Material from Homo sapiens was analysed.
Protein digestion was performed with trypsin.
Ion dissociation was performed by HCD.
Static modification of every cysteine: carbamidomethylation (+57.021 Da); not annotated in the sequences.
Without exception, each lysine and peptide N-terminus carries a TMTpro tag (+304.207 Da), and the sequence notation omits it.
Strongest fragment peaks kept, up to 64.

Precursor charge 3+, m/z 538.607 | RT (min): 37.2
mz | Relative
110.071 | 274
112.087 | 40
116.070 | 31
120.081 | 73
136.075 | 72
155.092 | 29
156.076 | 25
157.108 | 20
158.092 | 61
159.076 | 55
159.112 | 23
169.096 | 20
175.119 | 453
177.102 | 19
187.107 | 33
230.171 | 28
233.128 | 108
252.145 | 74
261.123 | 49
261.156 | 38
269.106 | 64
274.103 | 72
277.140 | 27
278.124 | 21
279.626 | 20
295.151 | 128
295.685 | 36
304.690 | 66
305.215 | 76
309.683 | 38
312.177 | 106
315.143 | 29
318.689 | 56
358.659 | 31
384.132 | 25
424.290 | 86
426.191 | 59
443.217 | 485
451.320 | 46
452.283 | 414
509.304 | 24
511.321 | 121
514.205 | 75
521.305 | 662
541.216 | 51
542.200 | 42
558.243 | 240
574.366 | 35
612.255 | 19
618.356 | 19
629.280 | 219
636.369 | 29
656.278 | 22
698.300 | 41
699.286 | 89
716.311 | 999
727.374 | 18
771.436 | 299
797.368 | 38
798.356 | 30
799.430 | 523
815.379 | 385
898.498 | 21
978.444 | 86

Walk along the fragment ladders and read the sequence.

The neutral mass of the precursor (m/z 538.607, 3+) is 1612.799 Da.

y series, read from the C-terminus, starting from water plus a proton (19.018):
y1 175.119: +156.101 = R
y2 312.177: +137.058 = H
y3 443.217: +131.040 = M
y4 558.243: +115.026 = D
y5 629.280: +71.037 = A
y6 716.311: +87.031 = S
y7 815.379: +99.068 = V
y8 978.444: +163.065 = Y
Remaining mass between the last y ion and MH+: 635.36 = a gap, not read here

b series read N-terminus first; origin at a proton (1.007):
b1 452.283: +451.276 = F with the terminal +304.21
b3 636.369: +184.086 = possibly P + S
b4 799.430: +163.061 = Y
b5 898.498: +99.068 = V

The steps fix F{184.086}YVSADMHR, where a mass stands for residues that they leave open.

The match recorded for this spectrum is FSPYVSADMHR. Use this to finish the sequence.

Gap 184.086 -> SP (184.085)
Whole peptide: calculated 1612.799 Da, measured 1612.799.

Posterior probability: 99%
Interpreted peaks: 110.071 = immonium H, 112.087 = immonium R-17, 120.081 = immonium F, 136.075 = immonium Y, 157.108 = y1-18, 158.092 = y1-17, 159.076 = int(SA), 159.112 = int(VS-28), 169.096 = int(VS-18), 175.119 = y1, 187.107 = int(VS), 233.128 = int(PY-28), 261.123 = int(PY), 269.106 = int(MH), 274.103 = int(SAD), 279.626 = y4(2+), 295.151 = y2-17, 305.215 = tag ion, 312.177 = y2, 315.143 = y5(2+), 358.659 = y6(2+), 384.132 = int(DMH), 424.290 = a1, 426.191 = y3-17, 443.217 = y3, 452.283 = b1, 511.321 = a2, 521.305 = b2-18, 541.216 = y4-17, 558.243 = y4, 612.255 = y5-17, 618.356 = b3-18, 629.280 = y5, 636.369 = b3, 698.300 = y6-18, 699.286 = y6-17, 716.311 = y6, 771.436 = a4, 797.368 = y7-18, 798.356 = y7-17, 799.430 = b4, 815.379 = y7, 898.498 = b5, 978.444 = y8